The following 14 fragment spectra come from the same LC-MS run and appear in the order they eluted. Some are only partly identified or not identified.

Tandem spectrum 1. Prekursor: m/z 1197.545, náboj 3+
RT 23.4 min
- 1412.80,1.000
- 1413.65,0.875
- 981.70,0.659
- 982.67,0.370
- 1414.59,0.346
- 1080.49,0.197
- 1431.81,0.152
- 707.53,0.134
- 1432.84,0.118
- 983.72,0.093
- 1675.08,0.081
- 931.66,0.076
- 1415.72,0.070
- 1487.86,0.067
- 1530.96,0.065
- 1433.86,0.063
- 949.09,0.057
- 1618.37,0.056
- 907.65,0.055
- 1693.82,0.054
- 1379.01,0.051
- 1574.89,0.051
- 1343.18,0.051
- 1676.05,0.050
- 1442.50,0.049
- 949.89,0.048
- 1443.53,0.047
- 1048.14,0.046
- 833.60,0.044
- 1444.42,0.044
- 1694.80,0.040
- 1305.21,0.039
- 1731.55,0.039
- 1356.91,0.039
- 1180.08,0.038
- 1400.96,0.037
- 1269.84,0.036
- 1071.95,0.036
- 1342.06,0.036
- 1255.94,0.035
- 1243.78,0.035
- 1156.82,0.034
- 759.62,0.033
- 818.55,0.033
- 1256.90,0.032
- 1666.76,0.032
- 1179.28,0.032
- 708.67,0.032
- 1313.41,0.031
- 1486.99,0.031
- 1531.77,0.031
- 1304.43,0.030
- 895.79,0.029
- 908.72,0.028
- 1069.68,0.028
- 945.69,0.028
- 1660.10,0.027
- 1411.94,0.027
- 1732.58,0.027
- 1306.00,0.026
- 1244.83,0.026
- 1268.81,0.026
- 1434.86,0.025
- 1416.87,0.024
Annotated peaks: y6 = 707.53; y6 isotope = 708.67; y10 = 1069.68; b11 or b20^2+ = 1080.49; y11 = 1156.82; y12 = 1243.78; y12 isotope = 1244.83; y14 = 1431.81; y14 isotope = 1432.84; y28^2+ = 1487.86; y30^2+ = 1574.89; y31^2+ = 1618.37; y32^2+ = 1675.08; y16 = 1693.82; y16 isotope = 1694.80
Candidate sequences: {"KLNSSSSSSSN(deam)SSNEREDFDSTSSSSSTPPLQPR": 0.45, "KLNSSSSSSSNSSN(deam)EREDFDSTSSSSSTPPLQPR": 0.30, "anything else": 0.25}
The fragments leave the site open.

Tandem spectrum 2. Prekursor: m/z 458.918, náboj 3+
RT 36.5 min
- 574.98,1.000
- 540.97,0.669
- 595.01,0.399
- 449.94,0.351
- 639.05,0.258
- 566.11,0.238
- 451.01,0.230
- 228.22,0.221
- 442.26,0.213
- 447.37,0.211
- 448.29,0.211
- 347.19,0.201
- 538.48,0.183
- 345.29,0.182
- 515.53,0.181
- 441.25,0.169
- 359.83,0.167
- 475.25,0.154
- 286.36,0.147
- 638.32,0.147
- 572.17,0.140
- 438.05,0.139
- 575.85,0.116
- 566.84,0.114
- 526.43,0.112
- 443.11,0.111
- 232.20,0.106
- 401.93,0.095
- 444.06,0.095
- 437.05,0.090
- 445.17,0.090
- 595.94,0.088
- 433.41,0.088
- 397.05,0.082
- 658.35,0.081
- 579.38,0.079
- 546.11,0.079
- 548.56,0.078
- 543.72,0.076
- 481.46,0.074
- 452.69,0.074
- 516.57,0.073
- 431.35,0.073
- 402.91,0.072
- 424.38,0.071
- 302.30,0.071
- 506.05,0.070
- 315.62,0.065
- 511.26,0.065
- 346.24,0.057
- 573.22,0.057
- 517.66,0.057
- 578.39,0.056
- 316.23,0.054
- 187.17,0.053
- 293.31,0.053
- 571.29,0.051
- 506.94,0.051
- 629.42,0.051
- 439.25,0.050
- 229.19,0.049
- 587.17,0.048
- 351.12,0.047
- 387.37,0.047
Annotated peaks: none made
Candidate sequences: unidentified

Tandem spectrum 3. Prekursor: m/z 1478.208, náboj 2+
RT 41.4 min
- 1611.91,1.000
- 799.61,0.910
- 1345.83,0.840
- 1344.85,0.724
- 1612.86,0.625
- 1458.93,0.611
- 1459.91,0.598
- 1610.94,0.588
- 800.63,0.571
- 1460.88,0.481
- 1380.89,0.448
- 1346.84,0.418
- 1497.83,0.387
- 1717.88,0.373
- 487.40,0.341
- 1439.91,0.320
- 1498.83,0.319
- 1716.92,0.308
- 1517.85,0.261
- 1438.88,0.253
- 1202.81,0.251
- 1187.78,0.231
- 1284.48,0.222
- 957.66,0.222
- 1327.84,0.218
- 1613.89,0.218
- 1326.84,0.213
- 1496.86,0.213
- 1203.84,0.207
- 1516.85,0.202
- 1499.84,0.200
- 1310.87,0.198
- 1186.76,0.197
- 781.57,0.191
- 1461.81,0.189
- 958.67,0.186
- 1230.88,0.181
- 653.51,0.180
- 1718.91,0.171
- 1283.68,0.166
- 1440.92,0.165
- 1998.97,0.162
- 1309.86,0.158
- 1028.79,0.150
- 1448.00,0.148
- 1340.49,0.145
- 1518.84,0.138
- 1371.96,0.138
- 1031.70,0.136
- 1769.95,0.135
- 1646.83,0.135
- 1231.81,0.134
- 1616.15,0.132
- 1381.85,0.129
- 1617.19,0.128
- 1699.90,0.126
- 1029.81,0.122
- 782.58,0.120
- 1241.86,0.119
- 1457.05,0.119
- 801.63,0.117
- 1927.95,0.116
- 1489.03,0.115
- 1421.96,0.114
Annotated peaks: y5 = 487.40; y9-H2O = 781.57; y9 = 799.61; y9 isotope = 800.63; y11 = 957.66; y12 or b21^2+ = 1028.79; y14 = 1186.76; y28^2+ or b27^2+ = 1283.68; b12 = 1310.87; y16-H2O = 1326.84; y16-NH3 = 1327.84; y29^2+ = 1340.49; y16 = 1344.85; b13-H2O or y30^2+ = 1421.96; b13 = 1439.91; b13 isotope = 1440.92; b14 = 1496.86; y18 = 1516.85; b15 = 1611.91; b15 isotope = 1612.86; y20-NH3 = 1699.90; y20 = 1716.92; y20 isotope = 1717.88; b17 = 1769.95; b19 = 1927.95; b20 = 1998.97
Candidate sequences: {"IYISN(deam)TFSPSKAEGDSAGTAGTPGGTPAGDK": 0.45, "anything else": 0.55}

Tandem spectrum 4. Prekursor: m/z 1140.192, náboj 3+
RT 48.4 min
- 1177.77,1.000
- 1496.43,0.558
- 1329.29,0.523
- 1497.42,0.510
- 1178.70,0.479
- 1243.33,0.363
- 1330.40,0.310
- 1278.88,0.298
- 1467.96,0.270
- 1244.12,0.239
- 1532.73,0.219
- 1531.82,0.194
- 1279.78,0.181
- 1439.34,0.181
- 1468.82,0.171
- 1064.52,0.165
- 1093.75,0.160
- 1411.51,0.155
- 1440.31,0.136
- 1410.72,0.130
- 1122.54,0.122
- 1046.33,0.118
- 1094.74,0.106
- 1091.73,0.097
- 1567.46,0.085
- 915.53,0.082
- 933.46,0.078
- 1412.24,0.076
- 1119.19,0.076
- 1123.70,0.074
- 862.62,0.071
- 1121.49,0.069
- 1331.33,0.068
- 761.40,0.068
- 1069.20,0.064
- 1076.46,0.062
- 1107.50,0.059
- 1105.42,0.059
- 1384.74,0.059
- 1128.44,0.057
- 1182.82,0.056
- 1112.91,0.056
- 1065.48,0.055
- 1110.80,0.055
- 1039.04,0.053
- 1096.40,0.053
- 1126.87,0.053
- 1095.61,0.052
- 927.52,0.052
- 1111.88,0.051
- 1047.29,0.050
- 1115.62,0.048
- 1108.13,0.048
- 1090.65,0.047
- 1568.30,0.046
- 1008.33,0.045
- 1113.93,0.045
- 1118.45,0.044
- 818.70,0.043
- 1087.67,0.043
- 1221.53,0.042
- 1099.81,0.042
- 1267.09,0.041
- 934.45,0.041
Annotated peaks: b10 = 761.40; b12-H2O = 915.53; b12 = 933.46; b12 isotope = 934.45; b13-H2O = 1046.33; b13-H2O isotope = 1047.29; b13 = 1064.52; b13 isotope = 1065.48; y20^2+ = 1093.75; y22^2+ = 1177.77; y23^2+ = 1243.33; y24^2+ = 1278.88; y25^2+ = 1329.29; y13 = 1384.74; y26^2+ = 1410.72; y27^2+ = 1439.34; y28^2+ = 1467.96; y29^2+ = 1496.43; y30^2+ = 1531.82; y31^2+ = 1567.46
Candidate sequences: {"AAAAAAGGGYTAMPAPMSVYSHPAHAEQYPGGMAR as its M+1 isotope": 0.90}
Backbone bonds with an ion: 12 of 34

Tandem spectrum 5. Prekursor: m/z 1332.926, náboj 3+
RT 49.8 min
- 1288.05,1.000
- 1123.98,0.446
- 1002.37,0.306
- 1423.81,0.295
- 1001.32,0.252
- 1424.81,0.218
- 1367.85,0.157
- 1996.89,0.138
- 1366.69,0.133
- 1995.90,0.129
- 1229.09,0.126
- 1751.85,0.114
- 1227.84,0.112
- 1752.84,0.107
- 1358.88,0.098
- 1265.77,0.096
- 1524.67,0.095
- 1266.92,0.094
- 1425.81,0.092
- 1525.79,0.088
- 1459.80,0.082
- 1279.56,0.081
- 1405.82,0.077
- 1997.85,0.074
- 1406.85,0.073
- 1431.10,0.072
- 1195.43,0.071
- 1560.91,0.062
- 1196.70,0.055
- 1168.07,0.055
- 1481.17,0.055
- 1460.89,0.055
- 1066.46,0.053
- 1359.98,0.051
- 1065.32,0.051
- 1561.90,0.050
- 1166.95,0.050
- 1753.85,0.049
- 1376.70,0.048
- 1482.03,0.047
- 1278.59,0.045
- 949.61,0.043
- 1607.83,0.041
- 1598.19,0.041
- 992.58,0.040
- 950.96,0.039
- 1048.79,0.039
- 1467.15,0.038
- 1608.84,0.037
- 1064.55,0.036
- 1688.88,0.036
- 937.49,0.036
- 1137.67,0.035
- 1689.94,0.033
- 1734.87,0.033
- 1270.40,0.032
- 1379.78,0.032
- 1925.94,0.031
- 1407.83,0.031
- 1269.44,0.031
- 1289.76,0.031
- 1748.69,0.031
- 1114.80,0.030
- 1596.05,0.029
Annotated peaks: b8 = 949.61; y18^2+ = 1123.98; b10 = 1137.67; y9 = 1227.84; b11 = 1265.77; b11 isotope = 1266.92; y22^2+ = 1288.05; y10 = 1358.88; y10 isotope = 1359.98; y24^2+ = 1366.69; b13-H2O = 1405.82; b13 = 1423.81; b13 isotope = 1424.81; y25^2+ = 1431.10; y11 = 1459.80; y11 isotope = 1460.89; y27^2+ = 1524.67; y12 = 1560.91; y12 isotope = 1561.90; b15 = 1607.83; b15 isotope = 1608.84; y13 = 1688.88; y13 isotope = 1689.94; b17 = 1751.85; b17 isotope = 1752.84; b34^2+ = 1925.94; b19 = 1995.90; b19 isotope = 1996.89
Candidate sequences: {"HDSYGNQFSTQGTPSGSPFPSQ(deam)QTTMYQQQQQNYK": 0.45, "HDSYGNQFSTQGTPSGSPFPSQQ(deam)TTMYQQQQQNYK": 0.30, "HDSYGNQFSTQGTPSGSPFPSQQTTMYQQQQQN(deam)YK": 0.05, "anything else": 0.20}
The fragments leave the site open.

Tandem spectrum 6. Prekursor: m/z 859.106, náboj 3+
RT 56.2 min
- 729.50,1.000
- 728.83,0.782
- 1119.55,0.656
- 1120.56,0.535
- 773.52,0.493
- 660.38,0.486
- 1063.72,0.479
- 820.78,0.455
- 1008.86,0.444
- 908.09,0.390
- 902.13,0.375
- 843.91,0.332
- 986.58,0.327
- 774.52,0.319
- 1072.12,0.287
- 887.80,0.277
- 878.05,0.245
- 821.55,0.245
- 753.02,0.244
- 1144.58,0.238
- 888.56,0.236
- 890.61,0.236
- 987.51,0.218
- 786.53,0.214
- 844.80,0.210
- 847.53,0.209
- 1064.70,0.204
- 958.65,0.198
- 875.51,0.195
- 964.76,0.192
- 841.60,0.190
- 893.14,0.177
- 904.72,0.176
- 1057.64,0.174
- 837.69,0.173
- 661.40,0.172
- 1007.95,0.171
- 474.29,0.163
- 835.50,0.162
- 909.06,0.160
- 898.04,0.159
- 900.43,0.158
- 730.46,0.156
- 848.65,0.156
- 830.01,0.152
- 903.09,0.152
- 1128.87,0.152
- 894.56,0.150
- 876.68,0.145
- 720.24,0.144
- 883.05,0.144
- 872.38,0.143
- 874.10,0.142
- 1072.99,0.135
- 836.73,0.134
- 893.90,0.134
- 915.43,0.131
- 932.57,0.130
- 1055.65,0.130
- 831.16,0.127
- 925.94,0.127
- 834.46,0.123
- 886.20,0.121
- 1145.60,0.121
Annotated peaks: none made
Candidate sequences: no confident match

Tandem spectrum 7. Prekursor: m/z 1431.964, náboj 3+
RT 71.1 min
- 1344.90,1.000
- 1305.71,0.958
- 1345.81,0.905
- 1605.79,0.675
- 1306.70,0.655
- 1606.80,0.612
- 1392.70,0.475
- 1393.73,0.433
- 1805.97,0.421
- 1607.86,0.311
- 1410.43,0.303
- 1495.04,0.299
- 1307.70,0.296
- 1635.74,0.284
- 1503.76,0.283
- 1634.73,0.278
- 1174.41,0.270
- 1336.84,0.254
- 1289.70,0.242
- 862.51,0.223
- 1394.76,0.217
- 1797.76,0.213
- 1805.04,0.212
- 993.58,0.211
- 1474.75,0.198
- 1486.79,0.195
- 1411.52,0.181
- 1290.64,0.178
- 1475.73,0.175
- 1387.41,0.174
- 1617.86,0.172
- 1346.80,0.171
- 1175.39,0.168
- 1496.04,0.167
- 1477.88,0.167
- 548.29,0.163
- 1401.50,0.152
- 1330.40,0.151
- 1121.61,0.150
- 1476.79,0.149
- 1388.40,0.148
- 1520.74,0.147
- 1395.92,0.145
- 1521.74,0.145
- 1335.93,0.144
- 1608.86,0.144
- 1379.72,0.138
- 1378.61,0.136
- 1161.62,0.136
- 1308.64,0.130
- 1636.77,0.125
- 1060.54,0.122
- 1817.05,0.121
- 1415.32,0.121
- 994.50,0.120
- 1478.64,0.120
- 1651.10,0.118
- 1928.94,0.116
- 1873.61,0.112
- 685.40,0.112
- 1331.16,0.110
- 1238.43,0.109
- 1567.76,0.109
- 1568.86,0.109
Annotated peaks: y5 = 548.29; b7 = 685.40; y8 = 862.51; y9 = 993.58; y9 isotope = 994.50; b10 = 1060.54; y11 = 1121.61; b11 = 1161.62; b12 = 1289.70; b12 isotope = 1290.64; y13 = 1305.71; y13 isotope = 1306.70; y25^2+ = 1344.90; b25-H2O^2+ = 1378.61; y14 = 1392.70; y14 isotope = 1393.73; y26^2+ = 1410.43; b14 or y27^2+ = 1474.75; y15 = 1520.74; y15 isotope = 1521.74; b15 = 1605.79; b15 isotope = 1606.80; y30^2+ = 1617.86; y16 = 1634.73; y16 isotope = 1635.74; y17 = 1797.76; y18 = 1928.94
Candidate sequences: {"KVPGSSEPFMTQGQMPN(deam)SSMQDMYNQSPSGAMSNLGMGQR": 0.40, "KVPGSSEPFMTQGQMPNSSMQDMYNQSPSGAMSNLGMGQR as its M+1 isotope": 0.25, "KVPGSSEPFMTQGQMPNSSMQ(deam)DMYNQSPSGAMSNLGMGQR": 0.10, "KVPGSSEPFMTQGQ(deam)MPNSSMQDMYNQSPSGAMSNLGMGQR": 0.10, "anything else": 0.15}

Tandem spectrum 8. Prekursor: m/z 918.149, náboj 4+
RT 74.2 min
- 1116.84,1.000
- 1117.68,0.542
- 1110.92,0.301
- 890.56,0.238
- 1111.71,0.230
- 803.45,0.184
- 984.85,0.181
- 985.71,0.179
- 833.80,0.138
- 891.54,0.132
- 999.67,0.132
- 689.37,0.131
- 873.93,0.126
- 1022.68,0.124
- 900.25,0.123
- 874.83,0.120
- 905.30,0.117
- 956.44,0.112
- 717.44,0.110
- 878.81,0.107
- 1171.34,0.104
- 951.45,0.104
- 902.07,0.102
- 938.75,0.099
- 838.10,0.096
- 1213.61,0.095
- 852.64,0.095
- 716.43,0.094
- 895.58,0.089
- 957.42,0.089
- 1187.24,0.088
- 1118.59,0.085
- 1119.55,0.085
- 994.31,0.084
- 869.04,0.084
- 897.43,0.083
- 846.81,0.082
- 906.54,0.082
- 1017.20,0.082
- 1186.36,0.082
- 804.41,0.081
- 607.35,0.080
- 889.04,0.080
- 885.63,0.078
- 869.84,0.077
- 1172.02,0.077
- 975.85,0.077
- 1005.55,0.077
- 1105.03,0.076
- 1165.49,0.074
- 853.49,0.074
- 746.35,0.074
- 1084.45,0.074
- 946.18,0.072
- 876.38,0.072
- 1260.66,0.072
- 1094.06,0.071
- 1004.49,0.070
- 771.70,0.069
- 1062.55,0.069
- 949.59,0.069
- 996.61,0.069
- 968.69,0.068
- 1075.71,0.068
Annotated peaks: y7 = 689.37; b7 = 717.44; y8 = 746.35; y9 = 803.45; y9 isotope = 804.41; y10 = 890.56; y10 isotope = 891.54; y11 = 1005.55; y12 = 1062.55; y34-H2O^3+ = 1110.92; y34^3+ = 1116.84
Candidate sequences: {"SAYPGQITSN[-17.0265]M[+15.9949]FCAGYLEGGKDSCQGDSGGPVVCSGK": 0.25, "anything else": 0.75}

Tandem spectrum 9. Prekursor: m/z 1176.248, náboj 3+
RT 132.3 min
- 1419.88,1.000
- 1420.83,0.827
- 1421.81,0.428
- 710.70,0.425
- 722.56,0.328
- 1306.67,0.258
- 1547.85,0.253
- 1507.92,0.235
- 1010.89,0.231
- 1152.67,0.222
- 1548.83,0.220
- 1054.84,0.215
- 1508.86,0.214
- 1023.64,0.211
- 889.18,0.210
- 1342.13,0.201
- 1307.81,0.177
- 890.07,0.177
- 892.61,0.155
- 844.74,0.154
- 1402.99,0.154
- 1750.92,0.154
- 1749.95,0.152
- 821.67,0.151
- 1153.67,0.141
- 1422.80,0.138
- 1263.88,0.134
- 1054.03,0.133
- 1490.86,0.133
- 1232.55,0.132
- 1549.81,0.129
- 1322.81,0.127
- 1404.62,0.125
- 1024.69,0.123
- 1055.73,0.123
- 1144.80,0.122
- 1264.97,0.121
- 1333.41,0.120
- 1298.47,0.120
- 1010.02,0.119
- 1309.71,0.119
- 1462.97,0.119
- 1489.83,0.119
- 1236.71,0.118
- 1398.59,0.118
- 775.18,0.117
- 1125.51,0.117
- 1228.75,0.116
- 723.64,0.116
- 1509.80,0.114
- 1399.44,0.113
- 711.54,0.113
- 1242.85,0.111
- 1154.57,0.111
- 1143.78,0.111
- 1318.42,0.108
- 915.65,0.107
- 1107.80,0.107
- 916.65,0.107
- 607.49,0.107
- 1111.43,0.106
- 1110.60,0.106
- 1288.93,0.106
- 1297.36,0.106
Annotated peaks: y5 = 607.49; y13^2+ = 710.70; y6 = 722.56; y6 isotope = 723.64; y14^2+ = 775.18; y7 = 821.67; b8 = 844.74; y8 = 892.61; b9 = 915.65; y18^2+ = 1010.89; y9 = 1023.64; y9 isotope = 1024.69; b19^2+ = 1054.84; y20^2+ = 1110.60; b11 = 1144.80; y10 = 1152.67; y10 isotope = 1153.67; y23^2+ = 1306.67; b24^2+ = 1318.42; y12 = 1322.81; y24-H2O^2+ = 1333.41; y13 = 1419.88; y13 isotope = 1420.83; y26^2+ = 1462.97; b14-NH3 = 1490.86; b14 = 1507.92; b14 isotope = 1508.86; b16 = 1749.95; b16 isotope = 1750.92
Candidate sequences: {"SMLASLQLANDYTVEITQQ(deam)PGLEMAVDTMSLR": 0.50, "SMLASLQLANDYTVEITQ(deam)QPGLEMAVDTMSLR": 0.20, "anything else": 0.30}
The fragments leave the site open.

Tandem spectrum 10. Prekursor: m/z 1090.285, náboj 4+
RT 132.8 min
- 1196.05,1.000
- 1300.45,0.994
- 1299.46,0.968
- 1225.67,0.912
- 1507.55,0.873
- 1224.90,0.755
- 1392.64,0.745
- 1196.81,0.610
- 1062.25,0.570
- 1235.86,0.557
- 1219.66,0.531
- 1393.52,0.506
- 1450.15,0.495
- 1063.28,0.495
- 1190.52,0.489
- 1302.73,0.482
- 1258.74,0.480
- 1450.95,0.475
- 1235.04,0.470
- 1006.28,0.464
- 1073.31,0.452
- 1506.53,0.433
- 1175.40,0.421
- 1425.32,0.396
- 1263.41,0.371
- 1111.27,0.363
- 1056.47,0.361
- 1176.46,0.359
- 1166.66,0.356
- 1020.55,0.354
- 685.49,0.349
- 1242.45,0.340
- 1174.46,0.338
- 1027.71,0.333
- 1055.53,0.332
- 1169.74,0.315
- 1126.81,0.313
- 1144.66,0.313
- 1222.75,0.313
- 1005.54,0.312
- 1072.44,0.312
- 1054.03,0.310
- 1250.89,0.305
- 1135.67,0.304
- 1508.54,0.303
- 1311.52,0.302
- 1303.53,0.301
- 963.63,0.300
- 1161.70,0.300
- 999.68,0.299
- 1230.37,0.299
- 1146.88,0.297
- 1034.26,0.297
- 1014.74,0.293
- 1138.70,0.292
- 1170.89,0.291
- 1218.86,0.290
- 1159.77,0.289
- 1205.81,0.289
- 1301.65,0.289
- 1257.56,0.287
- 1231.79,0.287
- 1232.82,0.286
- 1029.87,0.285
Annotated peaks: b6 = 685.49; y19^2+ = 1062.25; y20^2+ = 1126.81; b11 or b21^2+ = 1174.46; b22^2+ = 1230.37; b12 = 1231.79; b23-H2O^2+ or b23-NH3^2+ = 1257.56; y23^2+ = 1299.46; y24^2+ = 1392.64; y25^2+ = 1450.15
Candidate sequences: {"ALIQQMSPSAFGLNDWDDDEILASVLAVSQQEYLDSMKK as its M+2 isotope": 0.80, "anything else": 0.20}

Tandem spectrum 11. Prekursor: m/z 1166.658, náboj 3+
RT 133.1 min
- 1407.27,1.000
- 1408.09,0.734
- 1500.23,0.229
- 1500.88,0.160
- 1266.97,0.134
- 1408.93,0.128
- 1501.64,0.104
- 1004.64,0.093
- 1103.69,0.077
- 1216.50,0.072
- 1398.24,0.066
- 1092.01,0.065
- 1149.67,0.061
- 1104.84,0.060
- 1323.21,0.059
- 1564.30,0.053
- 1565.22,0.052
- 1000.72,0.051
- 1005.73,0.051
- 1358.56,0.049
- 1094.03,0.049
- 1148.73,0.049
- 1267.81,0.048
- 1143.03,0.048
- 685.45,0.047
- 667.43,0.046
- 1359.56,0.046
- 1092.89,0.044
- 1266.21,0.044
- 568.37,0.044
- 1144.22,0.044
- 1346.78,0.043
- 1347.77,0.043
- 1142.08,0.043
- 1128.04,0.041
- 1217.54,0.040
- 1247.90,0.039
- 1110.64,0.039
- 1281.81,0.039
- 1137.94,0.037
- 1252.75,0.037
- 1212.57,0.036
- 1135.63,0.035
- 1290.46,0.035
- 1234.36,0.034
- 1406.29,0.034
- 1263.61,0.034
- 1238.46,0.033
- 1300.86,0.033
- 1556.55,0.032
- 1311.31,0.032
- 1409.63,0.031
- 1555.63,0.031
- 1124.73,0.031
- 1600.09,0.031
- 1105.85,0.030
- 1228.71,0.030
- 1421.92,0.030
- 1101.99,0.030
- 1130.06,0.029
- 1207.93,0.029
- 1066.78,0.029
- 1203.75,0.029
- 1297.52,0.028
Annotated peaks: b6-H2O = 667.43; b6 = 685.45; y8 = 1004.64; y8 isotope = 1005.73; y9 = 1103.69; y12 = 1346.78; y12 isotope = 1347.77; y25^2+ = 1358.56; y26^2+ = 1407.27; y27^2+ = 1500.23
Candidate sequences: {"VSIAQWPALTFTPLVDKLGLGSVVPVEYLLDR as its M+1 isotope": 0.90}
Backbone bonds with an ion: 6 of 31; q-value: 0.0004

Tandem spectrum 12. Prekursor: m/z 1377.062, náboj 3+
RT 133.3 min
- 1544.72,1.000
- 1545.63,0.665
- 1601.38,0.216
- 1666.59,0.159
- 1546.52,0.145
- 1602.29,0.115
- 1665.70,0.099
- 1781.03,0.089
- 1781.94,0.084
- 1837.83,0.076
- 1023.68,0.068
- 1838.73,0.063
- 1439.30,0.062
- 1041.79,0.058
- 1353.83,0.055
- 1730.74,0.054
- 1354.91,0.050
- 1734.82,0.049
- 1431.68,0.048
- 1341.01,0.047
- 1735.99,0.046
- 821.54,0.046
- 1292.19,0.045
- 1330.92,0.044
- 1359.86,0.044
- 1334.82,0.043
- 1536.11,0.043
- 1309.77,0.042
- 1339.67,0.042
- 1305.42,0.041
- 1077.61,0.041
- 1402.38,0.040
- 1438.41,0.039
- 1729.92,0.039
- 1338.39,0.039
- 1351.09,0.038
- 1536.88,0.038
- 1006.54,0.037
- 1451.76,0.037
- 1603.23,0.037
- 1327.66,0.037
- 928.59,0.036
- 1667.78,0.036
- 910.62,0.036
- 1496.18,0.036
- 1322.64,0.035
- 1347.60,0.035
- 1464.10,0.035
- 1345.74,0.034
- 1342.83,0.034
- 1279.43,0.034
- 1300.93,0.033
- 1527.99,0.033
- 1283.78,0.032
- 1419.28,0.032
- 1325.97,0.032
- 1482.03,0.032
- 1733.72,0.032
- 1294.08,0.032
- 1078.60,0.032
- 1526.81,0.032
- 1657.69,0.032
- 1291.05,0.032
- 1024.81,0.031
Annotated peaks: b9 = 928.59; b13-H2O = 1334.82; y27^2+ or b28^2+ = 1544.72; y28^2+ = 1601.38; y29^2+ = 1665.70; y31^2+ = 1781.03
Candidate sequences: {"GVLSVITEELPDVPLYYTLDQLSSTIHCN[+0.9840]TPSLLQLR": 0.45, "GVLSVITEELPDVPLYYTLDQLSSTIHCNTPSLLQLR as its M+1 isotope": 0.15, "GVLSVITEELPDVPLYYTLDQLSSTIHCNTPSLLQ[+0.9840]LR": 0.10, "anything else": 0.30}
A deamidated peptide is hard to tell from a heavier isotope of the unmodified one.

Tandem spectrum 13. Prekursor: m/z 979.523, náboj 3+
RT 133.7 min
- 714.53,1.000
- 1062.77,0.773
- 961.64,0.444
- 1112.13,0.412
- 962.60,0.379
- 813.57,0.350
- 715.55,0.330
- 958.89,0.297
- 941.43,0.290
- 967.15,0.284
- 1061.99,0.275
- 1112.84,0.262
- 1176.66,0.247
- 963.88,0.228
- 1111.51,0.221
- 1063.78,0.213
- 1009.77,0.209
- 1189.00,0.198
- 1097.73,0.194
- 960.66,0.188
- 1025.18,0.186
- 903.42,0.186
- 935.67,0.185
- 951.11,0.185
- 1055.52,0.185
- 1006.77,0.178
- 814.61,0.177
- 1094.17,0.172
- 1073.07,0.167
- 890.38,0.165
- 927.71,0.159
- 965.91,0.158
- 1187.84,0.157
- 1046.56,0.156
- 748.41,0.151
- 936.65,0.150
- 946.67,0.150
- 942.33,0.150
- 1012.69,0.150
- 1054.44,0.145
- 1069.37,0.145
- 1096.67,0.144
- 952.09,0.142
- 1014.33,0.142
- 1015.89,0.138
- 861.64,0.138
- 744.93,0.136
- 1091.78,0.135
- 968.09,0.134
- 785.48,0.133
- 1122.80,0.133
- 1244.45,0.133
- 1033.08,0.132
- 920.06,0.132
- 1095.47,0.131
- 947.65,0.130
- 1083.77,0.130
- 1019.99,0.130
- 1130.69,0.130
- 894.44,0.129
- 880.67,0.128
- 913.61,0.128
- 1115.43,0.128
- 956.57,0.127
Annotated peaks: y6 = 714.53; y6 isotope = 715.55; y7 = 813.57; y7 isotope = 814.61; y16^2+ = 880.67; b16^2+ = 920.06; b7 = 935.67; y18^2+ = 965.91; y10 = 1097.73; b10 = 1176.66; y22^2+ = 1187.84; y23^2+ = 1244.45
Candidate sequences: {"YWVLPYLAGIFVEGTEGNLVPEEVIK as its M+1 isotope": 0.75, "anything else": 0.25}

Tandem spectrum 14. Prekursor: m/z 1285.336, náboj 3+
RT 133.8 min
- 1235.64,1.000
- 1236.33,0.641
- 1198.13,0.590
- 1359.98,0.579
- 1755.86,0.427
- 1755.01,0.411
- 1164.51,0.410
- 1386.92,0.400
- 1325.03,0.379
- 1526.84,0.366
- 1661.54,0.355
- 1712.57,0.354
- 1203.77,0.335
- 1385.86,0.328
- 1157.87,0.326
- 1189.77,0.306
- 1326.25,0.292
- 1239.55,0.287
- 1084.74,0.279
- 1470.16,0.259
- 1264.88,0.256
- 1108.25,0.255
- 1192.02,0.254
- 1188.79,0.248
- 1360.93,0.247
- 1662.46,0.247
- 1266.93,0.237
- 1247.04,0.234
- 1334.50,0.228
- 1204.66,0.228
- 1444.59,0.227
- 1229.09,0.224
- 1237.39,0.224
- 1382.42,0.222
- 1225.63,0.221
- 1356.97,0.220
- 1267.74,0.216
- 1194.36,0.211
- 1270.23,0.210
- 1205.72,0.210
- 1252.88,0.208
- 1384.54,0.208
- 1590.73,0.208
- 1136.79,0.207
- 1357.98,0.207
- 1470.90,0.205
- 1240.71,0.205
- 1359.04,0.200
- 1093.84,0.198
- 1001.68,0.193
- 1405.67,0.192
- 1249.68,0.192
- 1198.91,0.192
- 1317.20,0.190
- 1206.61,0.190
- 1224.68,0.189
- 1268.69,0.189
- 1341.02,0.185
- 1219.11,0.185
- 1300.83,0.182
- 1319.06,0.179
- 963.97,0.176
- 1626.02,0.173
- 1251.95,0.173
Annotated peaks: b23^2+ = 1157.87; b24^2+ = 1239.55; b26^2+ = 1359.98; b14 = 1386.92; b28^2+ = 1470.16; b29^2+ = 1526.84; b30^2+ = 1590.73; b34^2+ = 1755.01
Candidate sequences: {"LSTACPGRVPSMVSTSLN[+0.9840]AEALQYLQGYLQAASVTLL": 0.40, "LSTACPGRVPSMVSTSLNAEALQ[+0.9840]YLQGYLQAASVTLL": 0.15, "LSTACPGRVPSMVSTSLNAEALQYLQ[+0.9840]GYLQAASVTLL": 0.15, "anything else": 0.30}
The fragments leave the site open.

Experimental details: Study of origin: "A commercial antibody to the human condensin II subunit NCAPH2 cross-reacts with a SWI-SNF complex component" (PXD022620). organism=Homo sapiens. Sample details: extract: on-bead tryptic digest of immunoprecipitate; method: Orbitrap Fusion Lumos, 50 cm C18 column. Cleavage enzyme: trypsin. The experiment used CID for fragmentation. Fragment tolerance: 0.5 m/z.